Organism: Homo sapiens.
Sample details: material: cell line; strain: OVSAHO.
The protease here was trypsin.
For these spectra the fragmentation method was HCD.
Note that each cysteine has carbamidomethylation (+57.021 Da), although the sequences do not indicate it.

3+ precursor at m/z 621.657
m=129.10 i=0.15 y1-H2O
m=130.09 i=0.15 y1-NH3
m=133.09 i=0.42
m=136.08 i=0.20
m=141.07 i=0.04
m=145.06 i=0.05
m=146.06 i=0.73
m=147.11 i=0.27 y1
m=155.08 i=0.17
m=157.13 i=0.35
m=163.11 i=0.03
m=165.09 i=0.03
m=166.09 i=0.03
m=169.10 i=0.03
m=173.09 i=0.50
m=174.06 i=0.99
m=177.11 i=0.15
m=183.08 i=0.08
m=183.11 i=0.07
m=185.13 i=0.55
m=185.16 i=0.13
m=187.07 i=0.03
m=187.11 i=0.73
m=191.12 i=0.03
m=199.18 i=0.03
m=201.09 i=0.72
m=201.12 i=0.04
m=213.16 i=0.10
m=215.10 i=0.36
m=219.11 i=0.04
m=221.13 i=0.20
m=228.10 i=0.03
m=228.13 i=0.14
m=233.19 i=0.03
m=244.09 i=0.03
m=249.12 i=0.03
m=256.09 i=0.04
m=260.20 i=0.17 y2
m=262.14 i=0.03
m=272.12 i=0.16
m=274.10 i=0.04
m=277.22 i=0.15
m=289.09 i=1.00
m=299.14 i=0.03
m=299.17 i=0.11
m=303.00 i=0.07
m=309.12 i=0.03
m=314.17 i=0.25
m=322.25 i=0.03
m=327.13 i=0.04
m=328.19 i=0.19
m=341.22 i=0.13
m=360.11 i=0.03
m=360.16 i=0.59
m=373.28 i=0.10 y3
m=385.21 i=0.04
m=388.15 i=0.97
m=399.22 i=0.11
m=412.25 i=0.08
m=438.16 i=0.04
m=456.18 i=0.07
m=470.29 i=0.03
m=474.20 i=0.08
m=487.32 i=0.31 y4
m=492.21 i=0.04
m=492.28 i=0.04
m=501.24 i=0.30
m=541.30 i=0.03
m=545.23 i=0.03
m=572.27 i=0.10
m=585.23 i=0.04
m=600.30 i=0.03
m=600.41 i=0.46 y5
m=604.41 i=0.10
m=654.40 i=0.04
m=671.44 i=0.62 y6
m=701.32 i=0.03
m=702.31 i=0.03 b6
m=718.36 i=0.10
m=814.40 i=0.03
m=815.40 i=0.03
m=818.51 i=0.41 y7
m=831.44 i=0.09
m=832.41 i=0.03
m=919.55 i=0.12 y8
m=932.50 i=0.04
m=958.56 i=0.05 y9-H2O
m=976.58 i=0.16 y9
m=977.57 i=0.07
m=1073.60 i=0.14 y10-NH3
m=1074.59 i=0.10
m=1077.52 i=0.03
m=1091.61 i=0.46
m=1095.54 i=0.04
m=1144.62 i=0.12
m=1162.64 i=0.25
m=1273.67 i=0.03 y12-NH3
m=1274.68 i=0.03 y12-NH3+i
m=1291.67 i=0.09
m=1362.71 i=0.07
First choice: [+43.0058]-MDVLAEANGTFALNLLK (prob. 0.90)
Formula: C82H135N21O26S; From protein: Serpin B6 (SERPINB6, P35237); Position in protein: 1-17; Neutral mass: 1861.949 Da; Order taken from the database: M1-E6, A7-N8